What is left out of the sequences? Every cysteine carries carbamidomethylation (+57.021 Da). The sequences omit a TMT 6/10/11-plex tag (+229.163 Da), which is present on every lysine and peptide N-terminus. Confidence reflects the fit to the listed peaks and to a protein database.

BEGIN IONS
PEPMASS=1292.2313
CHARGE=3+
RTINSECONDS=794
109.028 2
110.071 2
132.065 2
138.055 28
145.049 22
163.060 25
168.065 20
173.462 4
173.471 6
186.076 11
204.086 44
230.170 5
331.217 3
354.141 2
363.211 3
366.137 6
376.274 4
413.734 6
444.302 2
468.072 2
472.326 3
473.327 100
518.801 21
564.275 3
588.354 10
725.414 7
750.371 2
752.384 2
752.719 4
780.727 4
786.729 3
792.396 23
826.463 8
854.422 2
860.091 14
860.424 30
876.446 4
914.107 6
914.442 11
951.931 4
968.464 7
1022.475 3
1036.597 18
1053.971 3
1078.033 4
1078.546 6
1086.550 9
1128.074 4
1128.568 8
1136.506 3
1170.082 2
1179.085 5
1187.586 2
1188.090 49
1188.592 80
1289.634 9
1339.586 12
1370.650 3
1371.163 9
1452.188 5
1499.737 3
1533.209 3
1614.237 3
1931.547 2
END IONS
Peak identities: 376.274 is y1, 473.327 is y2, 588.354 is y3, 725.414 is y4, 363.211 is y4^2+, 826.463 is y5, 413.734 is y5^2+, 1036.597 is y7, 518.801 is y7^2+, 1499.737 is y11, 750.371 is y11^2+, 331.217 is b1, 444.302 is b2, 1136.506 is b8, 138.055 is oxonium HexNAc fragment, 168.065 is oxonium HexNAc-2H2O, 186.076 is oxonium HexNAc-H2O, 204.086 is oxonium HexNAc, 366.137 is oxonium HexHexNAc, 792.396 is Y1^3+, 860.091 is Y2^3+, 914.107 is Y3^3+, 1086.550 is Y0^2+, 1188.090 is Y1^2+, 1289.634 is Y2^2+, 1370.650 is Y3^2+, 354.141 is THD internal, 564.275 is PITHD internal, 110.071 is immonium H, 230.170 is cleaved tag, 860.424 is Y2^3+ iso1, 914.442 is Y3^3+ iso1, 1188.592 is Y1^2+ iso1, 1371.163 is Y3^2+ iso1
Peptide: TIN[+1702.5813]DSTCDPITHDPK
How sure: 0.90
Modified residues: an N-glycan of composition HexNAc2Hex8 on N3; Molecular formula: C150[13C]8H258N24[15N]2O82S; Cleavages seen: 9 of 14; Measured neutral mass: 3873.672 Da; Stretches of unproven order: N3-D4, S5-D8, P9-I10

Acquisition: Taxonomy: Thermochaetoides thermophila. Recorded for this sample: strain: CGMCC 3.17990; material: mycelium; medium: CCM medium; time: 3 days growth; temperature: 30, 50 and 55 °C mixed in one TMT set; fraction: 5. Digestion protease: trypsin. Mass spectrometer Q Exactive Plus, fragmentation HCD.